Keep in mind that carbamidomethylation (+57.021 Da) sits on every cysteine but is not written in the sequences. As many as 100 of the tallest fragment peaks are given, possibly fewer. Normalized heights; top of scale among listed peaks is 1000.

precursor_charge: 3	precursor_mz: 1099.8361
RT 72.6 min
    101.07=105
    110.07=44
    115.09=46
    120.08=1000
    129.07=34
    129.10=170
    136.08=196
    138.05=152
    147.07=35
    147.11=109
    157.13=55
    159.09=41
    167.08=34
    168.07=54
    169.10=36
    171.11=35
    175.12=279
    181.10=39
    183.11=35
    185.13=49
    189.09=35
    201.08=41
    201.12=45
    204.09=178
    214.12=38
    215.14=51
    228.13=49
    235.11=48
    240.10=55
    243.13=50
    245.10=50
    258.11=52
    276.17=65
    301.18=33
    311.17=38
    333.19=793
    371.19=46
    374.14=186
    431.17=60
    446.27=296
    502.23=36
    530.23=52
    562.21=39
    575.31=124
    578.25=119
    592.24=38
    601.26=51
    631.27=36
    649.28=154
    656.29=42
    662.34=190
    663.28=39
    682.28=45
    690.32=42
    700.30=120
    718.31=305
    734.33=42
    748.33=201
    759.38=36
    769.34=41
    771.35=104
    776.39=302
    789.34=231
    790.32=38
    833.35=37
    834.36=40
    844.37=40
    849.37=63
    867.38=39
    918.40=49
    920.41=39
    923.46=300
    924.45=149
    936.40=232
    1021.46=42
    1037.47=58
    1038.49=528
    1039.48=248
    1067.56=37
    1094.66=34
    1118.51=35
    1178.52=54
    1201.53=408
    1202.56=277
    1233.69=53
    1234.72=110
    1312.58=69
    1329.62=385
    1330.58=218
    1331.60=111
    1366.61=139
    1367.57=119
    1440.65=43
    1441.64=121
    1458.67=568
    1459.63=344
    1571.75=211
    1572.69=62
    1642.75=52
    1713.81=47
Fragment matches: 101.07 imm. Q | 120.08 imm. F | 136.08 imm. Y | 157.13 AI-CO internal | 171.11 VA internal | 175.12 y1 | 183.11 TV-H2O internal | 185.13 AI internal | 189.09 b2 | 201.12 TV internal | 214.12 AAA internal | 215.14 IE-CO internal | 228.13 GVA internal | 240.10 EQ-H2O internal | 243.13 IE internal | 245.10 PM(ox) internal | 258.11 EQ internal | 276.17 y2 | 333.19 y3 | 371.19 IEQ internal | 374.14 PM(ox)E internal | 431.17 TVDD internal | 446.27 y4 | 562.21 b5 | 575.31 y5 | 656.29 y11-H2O^2+ | 662.34 y6 | 690.32 a7 | 700.30 b7-H2O | 718.31 b7 | 759.38 y7-NH3 | 771.35 b8-H2O | 776.39 y7 | 789.34 b8 | 918.40 b9-H2O | 923.46 y8 | 936.40 b9 | 1021.46 y9-NH3 | 1037.47 b10 | 1038.49 y9 | 1118.51 b11-H2O | 1201.53 y10 | 1312.58 y11-NH3 | 1329.62 y11 | 1331.60 y24-NH3^2+ | 1440.65 y12-H2O | 1441.64 y12-NH3 | 1458.67 y12 | 1571.75 y13 | 1642.75 y14 | 1713.81 y15
Best hit: TSPM(ox)EGVAFTVDDFAAAIEQYDFNSEIGTR
Estimated confidence: firm, 99%
Molecular formula: C144H213N35O52S
Precursor mass error: +1.4 ppm
Matched intensity: 67%
Backbone bonds with an ion: 21 of 29
Precursor neutral mass: 3296.486 Da
Residues the ladder does not order: T1-S2, P3-E5, G6-V7, V11-A15

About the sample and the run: The sample is from Arabidopsis thaliana. The sample: strain: Col-0; material: seedling nuclei; time: 15-day-old seedlings; medium: MS medium with 1% sucrose; extract: nuclear protein extract. Proteolysis: trypsin. The mass spectrometer used for acquisition was Q Exactive Plus.